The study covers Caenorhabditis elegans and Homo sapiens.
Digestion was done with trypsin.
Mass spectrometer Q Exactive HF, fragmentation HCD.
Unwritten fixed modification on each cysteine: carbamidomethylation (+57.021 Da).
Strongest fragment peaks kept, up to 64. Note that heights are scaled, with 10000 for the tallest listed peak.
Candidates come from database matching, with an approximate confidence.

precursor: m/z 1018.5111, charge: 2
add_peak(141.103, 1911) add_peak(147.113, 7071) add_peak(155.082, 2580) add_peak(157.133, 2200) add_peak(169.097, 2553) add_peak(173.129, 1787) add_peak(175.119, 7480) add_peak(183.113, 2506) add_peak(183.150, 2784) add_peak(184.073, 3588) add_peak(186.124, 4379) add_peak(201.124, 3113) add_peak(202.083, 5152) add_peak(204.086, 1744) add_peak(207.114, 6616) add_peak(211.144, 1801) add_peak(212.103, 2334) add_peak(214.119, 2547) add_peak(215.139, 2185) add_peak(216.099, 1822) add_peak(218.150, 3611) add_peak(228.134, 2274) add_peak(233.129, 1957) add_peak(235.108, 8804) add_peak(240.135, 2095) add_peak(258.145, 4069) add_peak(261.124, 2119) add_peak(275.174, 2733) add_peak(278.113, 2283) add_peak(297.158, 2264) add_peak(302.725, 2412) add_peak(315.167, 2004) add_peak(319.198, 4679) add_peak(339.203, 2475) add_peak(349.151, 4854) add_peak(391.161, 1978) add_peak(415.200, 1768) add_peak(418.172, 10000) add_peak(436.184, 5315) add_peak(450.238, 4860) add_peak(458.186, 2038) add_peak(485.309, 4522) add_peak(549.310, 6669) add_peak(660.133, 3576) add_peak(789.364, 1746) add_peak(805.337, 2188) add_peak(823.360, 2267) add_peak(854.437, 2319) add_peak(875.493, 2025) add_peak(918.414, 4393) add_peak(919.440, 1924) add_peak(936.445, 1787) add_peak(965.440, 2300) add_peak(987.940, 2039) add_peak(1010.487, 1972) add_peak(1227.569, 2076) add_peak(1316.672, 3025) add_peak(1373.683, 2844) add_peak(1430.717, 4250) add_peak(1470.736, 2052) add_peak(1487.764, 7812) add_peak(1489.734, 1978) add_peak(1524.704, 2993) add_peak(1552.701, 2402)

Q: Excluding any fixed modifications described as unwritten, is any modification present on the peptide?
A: No modifications to list.

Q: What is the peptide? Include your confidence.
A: {"AYNSIGGGPNTENLVVMTAK": "99%"}

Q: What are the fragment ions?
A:
418.172 b4-H2O
235.108 b2
1487.764 y15
147.113 y1
549.310 y5
207.114 a2
436.184 b4
202.083 int. NS
450.238 y4
349.151 b3
319.198 y3
1430.717 y14
258.145 int. SIG
218.150 y2
184.073 int. NS-H2O
201.124 y2-NH3
1316.672 y12
155.082 int. GP
212.103 int. PN
278.113 int. YN
228.134 int. NL
297.158 int. NSI-H2O
240.135 int. SIG-H2O
1470.736 y15-NH3
875.493 y8
315.167 int. NSI
216.099 int. NT

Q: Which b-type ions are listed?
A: b2, b3 and b4.

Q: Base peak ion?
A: The ion b4-H2O gives the peak at m/z 418.172; it corresponds to the first 4 residues (AYNS), charge 1+ after loss of water.

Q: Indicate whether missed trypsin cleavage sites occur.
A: The peptide contains none.